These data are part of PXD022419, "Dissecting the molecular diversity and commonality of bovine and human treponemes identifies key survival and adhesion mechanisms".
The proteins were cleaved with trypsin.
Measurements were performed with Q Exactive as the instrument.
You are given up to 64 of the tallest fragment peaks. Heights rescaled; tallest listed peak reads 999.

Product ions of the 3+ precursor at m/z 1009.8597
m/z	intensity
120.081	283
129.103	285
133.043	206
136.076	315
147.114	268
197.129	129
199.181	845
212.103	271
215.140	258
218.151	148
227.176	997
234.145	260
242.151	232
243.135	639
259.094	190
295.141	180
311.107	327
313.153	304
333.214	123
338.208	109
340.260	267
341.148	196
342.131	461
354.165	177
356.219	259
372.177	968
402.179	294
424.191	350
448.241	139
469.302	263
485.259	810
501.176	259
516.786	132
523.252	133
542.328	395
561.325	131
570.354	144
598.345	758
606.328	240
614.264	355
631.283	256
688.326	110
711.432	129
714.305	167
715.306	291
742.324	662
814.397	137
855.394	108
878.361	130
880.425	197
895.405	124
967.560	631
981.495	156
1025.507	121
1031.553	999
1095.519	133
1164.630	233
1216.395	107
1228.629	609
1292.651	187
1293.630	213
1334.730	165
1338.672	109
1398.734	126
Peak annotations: y1 +K (147.114); y2 +A (218.151); y6 (606.328); y10 (1031.553); y13 +GGM[Oxidation] (1292.651); b2 +LI (227.176); b3 +I (340.260); b4 +E (469.302); b5 +E (598.345); b6 +I (711.432); y1-H2O (129.103); y6-CH4SO (542.328); y10-CH4SO (967.560); a2 (199.181); a5 (570.354); int(LGA) (242.151); int(PNT-H2O) (295.141); int(PNT) (313.153); int(IIE-H2O) (338.208); int(PDGA) (341.148); int(IEE-H2O) (354.165); int(IIE) (356.219); int(IEE) (372.177); int(C[Carbamidomethyl]LQ) (402.179); int(IIEE) (485.259); int(PDGAC[Carbamidomethyl]) (501.176); int(PDGAC[Carbamidomethyl]L) (614.264); imm C(cam) (133.043)
Proposed sequence: LIIEEIPDGAC[Carbamidomethyl]LQLGIGGM[Oxidation]PNTLGAM[Oxidation]IAK 90%
Formula: C131H223N33O42S3; Monoisotopic mass: 3026.5491 Da; Precursor error: +2.7 ppm; Cleavages seen: 10 of 28; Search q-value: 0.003; Protein match: Butyryl-CoA:acetate CoA-transferase (HMPREF9195_00256, A0AA87TFH0); Protein positions: 206-234
Probably co-isolated: M[Oxidation]YLAGYYPTSSPEDVLENTGFDLDVSK (3+, m/z 1009.80): y2 (234.145); b2 (311.107); y3 (333.214); b3 (424.191); y4 (448.241); y5 (561.325); y9 (981.495)